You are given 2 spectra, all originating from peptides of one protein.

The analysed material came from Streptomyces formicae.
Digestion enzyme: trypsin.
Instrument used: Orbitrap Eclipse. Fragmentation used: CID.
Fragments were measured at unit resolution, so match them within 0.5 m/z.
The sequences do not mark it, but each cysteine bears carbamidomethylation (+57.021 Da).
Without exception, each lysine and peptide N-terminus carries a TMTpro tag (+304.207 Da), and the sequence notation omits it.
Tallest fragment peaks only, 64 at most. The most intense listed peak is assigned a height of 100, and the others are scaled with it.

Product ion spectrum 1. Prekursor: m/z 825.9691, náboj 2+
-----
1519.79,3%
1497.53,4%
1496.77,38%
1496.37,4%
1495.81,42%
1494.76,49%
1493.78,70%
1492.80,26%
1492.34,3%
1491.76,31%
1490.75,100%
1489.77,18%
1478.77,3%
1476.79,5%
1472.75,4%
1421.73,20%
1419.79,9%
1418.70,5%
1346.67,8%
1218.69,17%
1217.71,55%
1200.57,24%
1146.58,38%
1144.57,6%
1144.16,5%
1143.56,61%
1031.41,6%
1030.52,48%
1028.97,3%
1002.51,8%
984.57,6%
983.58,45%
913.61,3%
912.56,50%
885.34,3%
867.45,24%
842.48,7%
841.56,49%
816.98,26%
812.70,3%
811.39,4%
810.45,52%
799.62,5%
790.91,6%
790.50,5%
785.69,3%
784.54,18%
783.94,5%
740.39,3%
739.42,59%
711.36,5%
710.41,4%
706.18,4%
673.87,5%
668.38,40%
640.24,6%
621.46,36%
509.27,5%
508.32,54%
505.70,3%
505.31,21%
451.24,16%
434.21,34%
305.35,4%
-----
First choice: EAYAAGYLGK (confidence 0.99)
Ions assigned: b1 434.21 | y1 451.24 | b2 505.31 | y2 508.32 | y2 isotope 509.27 | y3 621.46 | a3 640.24 | b3 668.38 | a4 711.36 | b4 739.42 | b4 isotope 740.39 | y4 784.54 | y4 isotope 785.69 | b5 810.45 | b5 isotope 811.39 | parent-H2O++ 816.98 | y5 841.56 | y5 isotope 842.48 | b6 867.45 | y6 912.56 | y6 isotope 913.61 | y7 983.58 | y7 isotope 984.57 | a7 1002.51 | b7 1030.52 | b7 isotope 1031.41 | b8 1143.56 | y8 1146.58 | b9 1200.57 | y9 1217.71 | y9 isotope 1218.69

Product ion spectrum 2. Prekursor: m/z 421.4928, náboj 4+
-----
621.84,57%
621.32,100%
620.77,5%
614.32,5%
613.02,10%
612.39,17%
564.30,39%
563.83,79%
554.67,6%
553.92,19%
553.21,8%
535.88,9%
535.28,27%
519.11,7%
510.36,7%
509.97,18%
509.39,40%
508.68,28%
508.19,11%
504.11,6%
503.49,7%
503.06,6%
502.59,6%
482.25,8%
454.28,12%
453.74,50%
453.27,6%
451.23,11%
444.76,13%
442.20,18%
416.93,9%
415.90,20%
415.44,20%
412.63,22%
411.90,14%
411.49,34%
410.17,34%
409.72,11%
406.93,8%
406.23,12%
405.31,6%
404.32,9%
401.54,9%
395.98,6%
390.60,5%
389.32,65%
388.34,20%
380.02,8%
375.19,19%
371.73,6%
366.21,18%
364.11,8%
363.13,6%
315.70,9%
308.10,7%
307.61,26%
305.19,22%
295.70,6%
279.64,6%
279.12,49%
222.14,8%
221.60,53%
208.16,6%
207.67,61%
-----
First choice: HDGYEGLRK (confidence 0.99)
Ions assigned: b1++ 221.60 | b2++ 279.12 | y4++ or b4++ 389.32 | b1 442.20 | y1 451.23 | y5++ or b5++ 453.74 | b6++ 482.25 | y6++ 535.28 | y7++ 563.83 | b3 614.32 | y8++ 621.32

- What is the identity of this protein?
  NADH-quinone oxidoreductase subunit F (KY5_4712, A0A291QD61).

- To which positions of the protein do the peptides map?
  HDGYEGLRK (39-47), EAYAAGYLGK (154-163).

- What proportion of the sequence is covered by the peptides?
  19 of 453 amino acid residues (4%).